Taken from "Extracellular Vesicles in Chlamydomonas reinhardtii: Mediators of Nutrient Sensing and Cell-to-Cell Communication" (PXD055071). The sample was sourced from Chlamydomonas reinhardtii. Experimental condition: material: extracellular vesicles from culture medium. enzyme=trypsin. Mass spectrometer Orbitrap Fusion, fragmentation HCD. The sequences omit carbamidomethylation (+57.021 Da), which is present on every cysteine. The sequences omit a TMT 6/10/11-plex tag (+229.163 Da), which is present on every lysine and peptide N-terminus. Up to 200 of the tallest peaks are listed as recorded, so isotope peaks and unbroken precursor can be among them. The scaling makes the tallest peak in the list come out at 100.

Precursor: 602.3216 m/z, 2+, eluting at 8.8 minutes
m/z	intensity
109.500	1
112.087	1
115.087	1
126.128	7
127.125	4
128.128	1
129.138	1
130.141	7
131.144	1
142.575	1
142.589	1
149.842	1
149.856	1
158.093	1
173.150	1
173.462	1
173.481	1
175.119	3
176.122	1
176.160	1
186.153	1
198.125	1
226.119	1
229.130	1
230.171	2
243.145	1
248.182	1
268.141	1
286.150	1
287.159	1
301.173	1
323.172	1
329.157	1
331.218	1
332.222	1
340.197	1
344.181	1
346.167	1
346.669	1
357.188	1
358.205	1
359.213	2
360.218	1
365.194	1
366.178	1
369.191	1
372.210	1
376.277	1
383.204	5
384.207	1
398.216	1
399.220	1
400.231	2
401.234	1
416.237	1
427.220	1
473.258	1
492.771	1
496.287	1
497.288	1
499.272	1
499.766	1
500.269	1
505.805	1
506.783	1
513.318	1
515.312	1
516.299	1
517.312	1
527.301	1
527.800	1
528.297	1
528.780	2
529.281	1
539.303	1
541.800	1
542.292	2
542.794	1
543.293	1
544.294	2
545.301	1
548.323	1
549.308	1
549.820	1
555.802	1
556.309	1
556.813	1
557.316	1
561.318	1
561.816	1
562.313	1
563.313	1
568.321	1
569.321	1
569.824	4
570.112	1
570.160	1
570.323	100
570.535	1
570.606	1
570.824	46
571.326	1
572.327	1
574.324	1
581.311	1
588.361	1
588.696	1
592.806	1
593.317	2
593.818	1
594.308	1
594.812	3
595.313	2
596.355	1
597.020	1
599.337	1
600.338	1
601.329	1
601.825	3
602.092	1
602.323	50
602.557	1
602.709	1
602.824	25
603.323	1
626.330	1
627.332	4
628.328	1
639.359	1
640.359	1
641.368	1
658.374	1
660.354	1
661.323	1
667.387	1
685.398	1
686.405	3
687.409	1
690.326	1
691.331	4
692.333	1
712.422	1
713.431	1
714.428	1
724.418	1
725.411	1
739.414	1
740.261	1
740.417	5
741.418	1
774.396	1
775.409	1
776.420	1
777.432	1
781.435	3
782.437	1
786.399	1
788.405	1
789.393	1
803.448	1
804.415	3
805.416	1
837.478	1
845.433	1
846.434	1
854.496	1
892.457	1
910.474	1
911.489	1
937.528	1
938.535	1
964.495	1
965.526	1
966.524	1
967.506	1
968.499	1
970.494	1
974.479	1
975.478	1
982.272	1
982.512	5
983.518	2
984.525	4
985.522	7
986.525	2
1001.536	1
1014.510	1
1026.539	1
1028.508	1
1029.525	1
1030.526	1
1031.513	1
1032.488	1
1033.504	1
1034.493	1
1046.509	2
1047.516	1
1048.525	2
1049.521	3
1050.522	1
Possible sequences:
* EGGAM[+15.9949]IPQR	highly likely, 90%
Modifications: oxidation on M5; Protein: S-adenosylmethionine synthase (METM, A8HYU5); Organism: Chlamydomonas reinhardtii; Neutral mass: 1202.629 Da; Order not fixed by the main ion series: P7-Q8
Peak annotations: 570.323: prec-CH4SO++, 602.323: prec++, 570.824: prec-CH4SO++ isotope, 602.824: prec++ isotope, 126.128: tag reporter, 130.141: tag reporter, 383.204: y3-NH3, 740.417: b6-CH4SO, 127.125: tag reporter, 627.332: b5-CH4SO, 691.331: b5, 175.119: y1, 781.435: y8-CH4SO, 804.415: b6, 230.171: cleaved tag, 544.294: b4, 400.231: y3, 359.213: b1, 593.317: prec-H2O++, 331.218: a1, 965.526: b8-CH4SO, 845.433: y8, 741.418: b6-CH4SO isotope, 571.326: prec-CH4SO++ 2nd isotope, 782.437: y8-CH4SO isotope, 776.420: a6, 593.818: prec-H2O++ isotope, 805.416: b6 isotope, 603.323: prec++ 2nd isotope, 513.318: y4, 692.333: b5 isotope, 286.150: y2-NH3, 516.299: a4, 384.207: y3-NH3 isotope, 966.524: b8-CH4SO isotope, 416.237: b2, 496.287: y4-NH3, 473.258: b3, 1029.525: b8, 596.355: y5-CH4SO, 846.434: y8 isotope, 129.138: tag reporter, 1030.526: b8 isotope, 401.234: y3 isotope, 158.093: y1-NH3, 128.128: tag reporter, 112.087: R-NH3 immonium, 667.387: y6-CH4SO, 545.301: b4 isotope, 176.122: y1 isotope, 788.405: y7, 1001.536: a8, 131.144: tag reporter, 332.222: a1 isotope, 660.354: y5, 786.399: b6-H2O, 360.218: b1 isotope, 497.288: y4-NH3 isotope